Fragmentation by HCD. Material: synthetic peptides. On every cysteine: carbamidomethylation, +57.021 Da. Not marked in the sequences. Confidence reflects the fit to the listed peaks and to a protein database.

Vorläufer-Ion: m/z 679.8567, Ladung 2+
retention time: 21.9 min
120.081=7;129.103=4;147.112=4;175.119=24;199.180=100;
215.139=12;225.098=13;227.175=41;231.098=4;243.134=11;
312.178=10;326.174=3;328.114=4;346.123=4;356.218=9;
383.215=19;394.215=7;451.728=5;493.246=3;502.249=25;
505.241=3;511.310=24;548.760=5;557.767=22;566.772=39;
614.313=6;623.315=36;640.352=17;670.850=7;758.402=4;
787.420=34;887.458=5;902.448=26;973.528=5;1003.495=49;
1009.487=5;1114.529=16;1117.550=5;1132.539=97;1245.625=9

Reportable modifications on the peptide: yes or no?
No reportable modification.

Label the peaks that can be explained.
175.12: y(1), 312.18: y(2), 383.22: y(3), 511.31: y(4), 640.35: y(5), 787.42: y(6), 394.22: y(6)^2, 902.45: y(7), 451.73: y(7)^2, 1003.50: y(8), 502.25: y(8)^2, 1132.54: y(9), 566.77: y(9)^2, 1245.63: y(10), 623.32: y(10)^2, 227.18: b(2), 356.22: b(3), 493.25: y(8)-18^2, 1114.53: y(9)-18, 557.77: y(9)-18^2, 614.31: y(10)-18^2, 199.18: a(2), 670.85: parent-18^2, 215.14: IE-28 internal, 231.10: ET internal, 243.13: IE internal, 328.11: ETD-18 internal, 346.12: ETD internal, 120.08: Imm-F

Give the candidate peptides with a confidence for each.
IIETDFEKAHR - 99%